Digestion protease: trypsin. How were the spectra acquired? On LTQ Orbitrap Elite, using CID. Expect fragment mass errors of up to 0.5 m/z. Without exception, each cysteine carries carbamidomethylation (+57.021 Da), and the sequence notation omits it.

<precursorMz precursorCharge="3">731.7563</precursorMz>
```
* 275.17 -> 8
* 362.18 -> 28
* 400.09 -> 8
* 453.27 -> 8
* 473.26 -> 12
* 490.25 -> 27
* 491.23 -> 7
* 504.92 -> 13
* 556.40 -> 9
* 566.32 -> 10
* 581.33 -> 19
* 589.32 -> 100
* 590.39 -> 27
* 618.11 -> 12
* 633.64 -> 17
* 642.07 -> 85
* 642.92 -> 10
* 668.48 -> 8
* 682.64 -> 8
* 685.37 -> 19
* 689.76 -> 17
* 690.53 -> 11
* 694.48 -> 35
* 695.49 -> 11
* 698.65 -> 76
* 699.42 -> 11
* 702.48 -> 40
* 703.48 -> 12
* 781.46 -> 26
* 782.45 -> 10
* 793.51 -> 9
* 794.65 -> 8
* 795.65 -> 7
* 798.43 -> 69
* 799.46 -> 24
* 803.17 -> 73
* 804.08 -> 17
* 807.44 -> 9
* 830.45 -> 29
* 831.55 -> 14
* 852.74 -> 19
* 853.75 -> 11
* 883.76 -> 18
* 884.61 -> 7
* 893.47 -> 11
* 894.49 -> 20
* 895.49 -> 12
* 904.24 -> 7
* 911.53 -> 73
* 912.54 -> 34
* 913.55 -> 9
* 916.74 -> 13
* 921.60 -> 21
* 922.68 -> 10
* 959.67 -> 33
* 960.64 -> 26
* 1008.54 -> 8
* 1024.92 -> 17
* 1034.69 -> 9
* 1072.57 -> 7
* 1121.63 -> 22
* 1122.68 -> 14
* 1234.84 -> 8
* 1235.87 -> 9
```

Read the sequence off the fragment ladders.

Neutral mass 2192.247 Da (precursor m/z 731.7563, 3+).

y series, C-terminal end first, starting from the mass of water plus a proton (19.018):
y 275.17: +256.15 = possibly K/Q + K/Q
y 362.18: +87.01 = S
y 490.25: +128.07 = K/Q
y 589.32: +99.07 = V
y 702.48: +113.16 = L/I
y 830.45: +127.97 = K/Q
y 959.67: +129.22 = E
y 1072.57: +112.90 = L/I
Step from the last y ion to MH+: 1120.68 = a gap of unknown composition

b ions read from the N-terminal end; the starting point is a proton (1.007):
b 556.40: +555.39 = a gap of unknown composition
b 685.37: +128.97 = E
b 798.43: +113.06 = L/I
b 911.53: +113.10 = L/I
b 1008.54: +97.01 = P
b 1121.63: +113.09 = L/I
b 1234.84: +113.21 = L/I

Reading, N- to C-terminus: (555.39 Da)ELLPLLE(K/Q)LV(K/Q)S(256.15 Da) (unresolved stretches are given as masses). Any L could be I.

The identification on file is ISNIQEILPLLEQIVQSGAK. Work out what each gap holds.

555.39 Da is ISNIQ, whose residues add up to 555.302.
256.15 Da is GAK, whose residues add up to 256.154.
The whole peptide comes to 2192.242 Da, against 2192.247 measured.

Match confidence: secure, 99%
Peak assignments: y(6) (589.32), y(12)(2+) (642.07), y(13)(2+) (698.65), b(8) (911.53), b(14)(2+) (803.17), b(7) (798.43), y(7) (702.48), b(8)+i (912.54), y(9) (959.67), y(8) (830.45), y(4) (362.18), y(6)+i (590.39), y(5) (490.25), y(9)+i (960.64), b(7)+i (799.46), b(10) (1121.63), b(8)-NH3 (894.49), b(6) (685.37), b(15)(2+) (852.74), y(16)(2+) (883.76), y(8)+i (831.55), b(10)+i (1122.68), b(16)(2+) (916.74), b(11)(2+) (618.11), y(5)-NH3 (473.26), y(7)+i (703.48), b(8)-NH3+i (895.49), b(8)-H2O (893.47), b(5) (556.40), b(12)(2+) (682.64), b(9) (1008.54), y(3) (275.17), b(11) (1234.84), y(10) (1072.57), y(5)+i (491.23)